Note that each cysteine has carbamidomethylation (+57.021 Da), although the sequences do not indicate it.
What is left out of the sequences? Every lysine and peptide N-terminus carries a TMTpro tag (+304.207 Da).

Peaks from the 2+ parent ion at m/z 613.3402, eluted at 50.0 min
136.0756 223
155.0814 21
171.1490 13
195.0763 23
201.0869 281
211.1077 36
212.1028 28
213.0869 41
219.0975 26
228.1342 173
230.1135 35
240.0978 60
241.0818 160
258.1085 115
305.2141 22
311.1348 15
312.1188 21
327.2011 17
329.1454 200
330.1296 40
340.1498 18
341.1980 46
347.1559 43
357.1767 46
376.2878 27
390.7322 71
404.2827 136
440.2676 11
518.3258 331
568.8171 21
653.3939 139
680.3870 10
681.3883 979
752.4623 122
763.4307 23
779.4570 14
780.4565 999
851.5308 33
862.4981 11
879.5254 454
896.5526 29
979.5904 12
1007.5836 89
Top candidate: VNYVVQEA
Match confidence: 99%
PTMs: only the fixed ones | Molecular formula: C49[13C]7H89N11[15N]2O17 | Theoretical neutral mass: 1224.6675 Da | Precursor error: -1.3 ppm | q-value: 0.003 | Observed mass: 1224.666 Da | Cleavage: one end was not made by the enzyme | Order not fixed by the main ion series: E7-A8
Labelled peaks:
136.0756 223 Y immonium
155.0814 21 unknown
171.1490 13 unknown
195.0763 23 unknown
201.0869 281 y2-H2O
211.1077 36 unknown
212.1028 28 unknown
213.0869 41 unknown
219.0975 26 y2
228.1342 173 internal VQ
230.1135 35 internal QE-CO
240.0978 60 internal QE-H2O
241.0818 160 unknown
258.1085 115 internal QE
305.2141 22 intact tag
311.1348 15 unknown
312.1188 21 unknown
327.2011 17 internal VVQ
329.1454 200 y3-H2O
330.1296 40 y3-NH3
340.1498 18 unknown
341.1980 46 unknown
347.1559 43 y3
357.1767 46 internal VQE
376.2878 27 a1
390.7322 71 unknown
404.2827 136 b1
440.2676 11 unknown
518.3258 331 b2
568.8171 21 unknown
653.3939 139 a3
680.3870 10 unknown
681.3883 979 b3
752.4623 122 a4
763.4307 23 b4-NH3
779.4570 14 unknown
780.4565 999 b4
851.5308 33 a5
862.4981 11 b5-NH3
879.5254 454 b5
896.5526 29 unknown
979.5904 12 a6
1007.5836 89 b6

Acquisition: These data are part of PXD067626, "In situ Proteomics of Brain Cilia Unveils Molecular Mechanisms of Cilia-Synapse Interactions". Sample from Mus musculus. Experimental condition: extract: streptavidin-enriched biotinylated proteins; fraction: fraction 3. The protease here was trypsin. The method of fragmentation was HCD.